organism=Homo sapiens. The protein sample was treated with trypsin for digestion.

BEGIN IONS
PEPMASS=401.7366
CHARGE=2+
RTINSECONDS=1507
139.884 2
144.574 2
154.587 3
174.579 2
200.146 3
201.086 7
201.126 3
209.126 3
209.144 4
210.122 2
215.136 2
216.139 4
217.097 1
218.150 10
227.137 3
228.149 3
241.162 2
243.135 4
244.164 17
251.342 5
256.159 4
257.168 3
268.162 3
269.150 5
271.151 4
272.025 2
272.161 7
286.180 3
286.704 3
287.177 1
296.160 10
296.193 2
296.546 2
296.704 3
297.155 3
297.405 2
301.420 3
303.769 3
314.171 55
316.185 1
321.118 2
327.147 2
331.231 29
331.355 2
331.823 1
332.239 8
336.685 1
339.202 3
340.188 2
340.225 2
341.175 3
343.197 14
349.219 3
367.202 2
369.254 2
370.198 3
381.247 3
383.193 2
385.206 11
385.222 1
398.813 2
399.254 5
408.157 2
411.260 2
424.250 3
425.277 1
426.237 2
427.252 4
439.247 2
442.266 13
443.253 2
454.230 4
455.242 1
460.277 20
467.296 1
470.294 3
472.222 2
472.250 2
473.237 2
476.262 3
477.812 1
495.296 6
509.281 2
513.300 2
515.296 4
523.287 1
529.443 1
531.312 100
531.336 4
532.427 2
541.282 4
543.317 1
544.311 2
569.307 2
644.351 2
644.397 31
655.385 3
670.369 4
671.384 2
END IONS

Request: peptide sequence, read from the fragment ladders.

Since the precursor at m/z 401.7366 has charge 2+, its neutral mass is 801.459 Da.

Take water plus a proton (19.018) as the start and read the y series from the C-terminus:
y2 218.150: +199.132 = possibly A + K (order not shown)
y3 331.231: +113.081 = L/I
y4 460.277: +129.046 = E
y5 531.312: +71.035 = A
y6 644.397: +113.085 = L/I
Beyond the last y ion, up to the whole peptide (MH+): 158.07 = T with the terminal +57.02

b series, reading in from the N-terminus, initial value a proton (1.007):
b(n) 272.161: +271.154 = a gap of unknown composition
b(n) 343.197: +71.036 = A

What the steps support is [+57.0215]-TLAEL<199.132>; they leave the rest open. L is written for L/I.

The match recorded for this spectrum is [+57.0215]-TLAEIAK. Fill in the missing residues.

199.132: AK, 199.132 by calculation
The peptide's calculated mass is 801.460 Da.

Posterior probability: 0.85
Peaks accounted for:
- AE internal, 201.086
- y2-NH3, 201.126
- y2, 218.150
- EI internal, 243.135
- a2, 244.164
- b2, 272.161
- LAE-H2O internal, 296.160
- LAE internal, 314.171
- y3, 331.231
- b3, 343.197
- AEIA internal, 385.206
- LAEI internal, 427.252
- y4-H2O, 442.266
- y4-NH3, 443.253
- b4-H2O, 454.230
- y4, 460.277
- y5-H2O, 513.300
- y5, 531.312
- y6, 644.397